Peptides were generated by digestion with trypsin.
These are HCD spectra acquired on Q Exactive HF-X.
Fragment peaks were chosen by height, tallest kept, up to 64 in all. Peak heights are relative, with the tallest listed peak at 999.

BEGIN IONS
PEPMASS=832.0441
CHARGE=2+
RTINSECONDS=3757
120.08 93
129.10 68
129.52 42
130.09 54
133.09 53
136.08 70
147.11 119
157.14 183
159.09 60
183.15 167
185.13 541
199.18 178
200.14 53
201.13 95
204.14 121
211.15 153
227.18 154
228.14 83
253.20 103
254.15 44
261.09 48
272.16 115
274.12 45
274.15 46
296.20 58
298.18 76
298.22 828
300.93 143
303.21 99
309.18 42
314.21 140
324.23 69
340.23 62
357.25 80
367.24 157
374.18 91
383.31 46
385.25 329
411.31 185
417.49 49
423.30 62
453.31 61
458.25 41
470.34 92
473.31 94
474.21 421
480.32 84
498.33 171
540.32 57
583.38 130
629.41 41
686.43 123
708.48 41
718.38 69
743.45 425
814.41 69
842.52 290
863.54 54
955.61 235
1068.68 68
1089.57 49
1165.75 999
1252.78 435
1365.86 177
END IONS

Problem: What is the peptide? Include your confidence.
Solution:
- AIILSPIIVGGGVGLVGK | near certain, 99%

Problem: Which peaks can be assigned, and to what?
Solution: {"y13": 1165.75, "b3": 298.22, "b2": 185.13, "y14": 1252.78, "y9": 743.45, "y10": 842.52, "y11": 955.61, "b4": 411.31, "a2": 157.14, "internal II-CO": 199.18, "y15": 1365.86, "b5": 498.33, "internal PI-CO": 183.15, "internal II": 227.18, "internal PI": 211.15, "internal ILS": 314.21, "y13++": 583.38, "y8": 686.43, "y2": 204.14, "y1": 147.11, "y3": 303.21, "internal LS": 201.13, "y5": 473.31, "a5": 470.34, "b5-H2O": 480.32, "internal LSP": 298.18, "internal PII": 324.23, "y1-H2O": 129.10, "internal PIIV": 423.30, "internal ILS-H2O": 296.20, "y1-NH3": 130.09, "a4": 383.31, "b7": 708.48, "y7": 629.41}

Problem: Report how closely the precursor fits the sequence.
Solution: The expected m/z is 832.0295, making the error +17.6 ppm.